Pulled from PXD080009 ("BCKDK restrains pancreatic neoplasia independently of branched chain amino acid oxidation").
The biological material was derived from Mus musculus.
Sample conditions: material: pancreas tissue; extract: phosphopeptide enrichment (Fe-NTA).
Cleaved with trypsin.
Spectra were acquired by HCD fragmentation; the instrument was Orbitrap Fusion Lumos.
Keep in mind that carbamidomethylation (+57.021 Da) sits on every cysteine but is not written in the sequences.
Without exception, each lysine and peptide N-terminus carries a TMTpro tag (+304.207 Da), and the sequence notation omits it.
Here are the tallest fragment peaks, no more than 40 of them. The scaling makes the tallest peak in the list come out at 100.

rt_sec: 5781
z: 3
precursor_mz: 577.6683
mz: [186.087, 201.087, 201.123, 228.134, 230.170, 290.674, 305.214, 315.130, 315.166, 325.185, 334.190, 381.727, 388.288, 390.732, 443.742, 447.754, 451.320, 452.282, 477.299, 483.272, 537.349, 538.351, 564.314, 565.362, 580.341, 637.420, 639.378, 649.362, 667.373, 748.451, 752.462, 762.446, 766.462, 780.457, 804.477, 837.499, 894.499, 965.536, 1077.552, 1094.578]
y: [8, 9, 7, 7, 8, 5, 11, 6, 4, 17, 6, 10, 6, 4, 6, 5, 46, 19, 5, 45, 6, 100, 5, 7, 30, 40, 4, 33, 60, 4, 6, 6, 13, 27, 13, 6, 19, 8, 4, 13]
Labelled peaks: y_2 at 538.351 | b_3 at 667.373 | y_1 at 451.320 | y_3 at 637.420 | b_3-18 at 649.362 | b_2 at 580.341 | b_4 at 780.457 | b_1 at 452.282 | b_5 at 894.499 | b_7 at 1094.578 | y_4 at 766.462 | intact tag at 305.214 | int. AE at 201.087 | b_6 at 965.536 | int. NA at 186.087 | int. SL at 201.123 | int. LN at 228.134 | int. NAE at 315.130 | b_4-18 at 762.446 | y_5 at 837.499 | a_4 at 752.462 | a_3 at 639.378 | int. SLN at 315.166 | y_4-18 at 748.451 | b_7-17 at 1077.552
Suggested sequence: FQSLNAEVSK (99%)
Modified residues: only the fixed ones | Monoisotopic mass: 1729.9860 Da | Intensity explained: 77% | Bonds covered: 9 of 9 | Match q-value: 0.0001 | Protein match: Leukocyte elastase inhibitor A (Serpinb1a, Q9D154) | Residues: 70-79 | Neutral mass: 1729.983 Da | Stretches of unproven order: none